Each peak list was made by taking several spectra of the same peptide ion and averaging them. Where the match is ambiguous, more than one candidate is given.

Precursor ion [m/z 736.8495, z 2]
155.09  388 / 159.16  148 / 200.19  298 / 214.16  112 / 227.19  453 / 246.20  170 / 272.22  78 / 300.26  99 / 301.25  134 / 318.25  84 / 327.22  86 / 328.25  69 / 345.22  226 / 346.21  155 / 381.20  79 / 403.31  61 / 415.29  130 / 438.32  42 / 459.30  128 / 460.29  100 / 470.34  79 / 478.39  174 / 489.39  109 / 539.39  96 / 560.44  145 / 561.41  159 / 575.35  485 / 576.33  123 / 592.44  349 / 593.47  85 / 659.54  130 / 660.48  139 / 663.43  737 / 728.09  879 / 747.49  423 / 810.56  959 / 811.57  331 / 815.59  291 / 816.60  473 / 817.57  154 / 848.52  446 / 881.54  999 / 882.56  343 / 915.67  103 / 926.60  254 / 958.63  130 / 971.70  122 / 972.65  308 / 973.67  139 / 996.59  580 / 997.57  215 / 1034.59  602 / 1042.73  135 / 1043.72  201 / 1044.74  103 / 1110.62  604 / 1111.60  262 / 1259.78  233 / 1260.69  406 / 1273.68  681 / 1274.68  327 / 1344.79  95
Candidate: QAYNDAFANFGVR
Probability: 0.99
Runners-up: none
Molecular formula: C66H93N19O20 | Intensity explained: 53% | Bond coverage: 9 of 12
Fragment matches:
200.19 → b2
345.22 → b3-H2O
459.30 → b4-H2O
478.39 → y4
575.35 → b5-NH3
576.33 → b5-NH3 M+1
592.44 → y5
593.47 → y5 M+1
663.43 → y6
728.09 → parent-H2O 2+
810.56 → y7
811.57 → y7 M+1
881.54 → y8
882.56 → y8 M+1
996.59 → y9
997.57 → y9 M+1
1110.62 → y10
1111.60 → y10 M+1
1273.68 → y11
1274.68 → y11 M+1
1344.79 → y12

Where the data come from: The sample analysed here came from Zea mays. Precursors were fragmented using HCD. Fragment tolerance: 0.5 m/z.